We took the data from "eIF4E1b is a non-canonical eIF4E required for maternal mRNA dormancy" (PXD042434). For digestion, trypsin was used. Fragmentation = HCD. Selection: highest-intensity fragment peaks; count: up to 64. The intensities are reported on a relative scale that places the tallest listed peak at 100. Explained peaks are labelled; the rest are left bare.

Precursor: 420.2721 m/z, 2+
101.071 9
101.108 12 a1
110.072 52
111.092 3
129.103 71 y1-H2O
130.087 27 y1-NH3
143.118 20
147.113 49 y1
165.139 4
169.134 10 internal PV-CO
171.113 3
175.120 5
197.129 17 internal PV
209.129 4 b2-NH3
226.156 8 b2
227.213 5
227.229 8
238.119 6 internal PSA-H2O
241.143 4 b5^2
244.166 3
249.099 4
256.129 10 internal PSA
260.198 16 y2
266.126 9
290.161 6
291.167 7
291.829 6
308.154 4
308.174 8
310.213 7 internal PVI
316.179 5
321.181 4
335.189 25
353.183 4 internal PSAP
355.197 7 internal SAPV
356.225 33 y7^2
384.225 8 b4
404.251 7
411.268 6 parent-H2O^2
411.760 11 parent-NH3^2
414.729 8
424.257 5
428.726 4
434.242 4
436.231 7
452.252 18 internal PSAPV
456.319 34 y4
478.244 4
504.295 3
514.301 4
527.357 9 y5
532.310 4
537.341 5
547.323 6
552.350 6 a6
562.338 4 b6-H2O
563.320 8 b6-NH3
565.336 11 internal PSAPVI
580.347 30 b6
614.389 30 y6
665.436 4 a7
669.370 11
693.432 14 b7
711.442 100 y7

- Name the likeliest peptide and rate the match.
  KPSAPVIK
Estimated confidence: almost certain

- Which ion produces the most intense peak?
  You are looking at y7 at m/z 711.442, which corresponds to the last 7 residues (PSAPVIK), charge 1+.

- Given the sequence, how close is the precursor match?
  The calculated m/z comes out at 420.2711, for an error of +2.4 ppm.

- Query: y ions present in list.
  y1, y2, y4, y5, y6 and y7.

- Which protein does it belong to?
  CD166 antigen homolog A (alcama, Q90460), residues 130 to 137.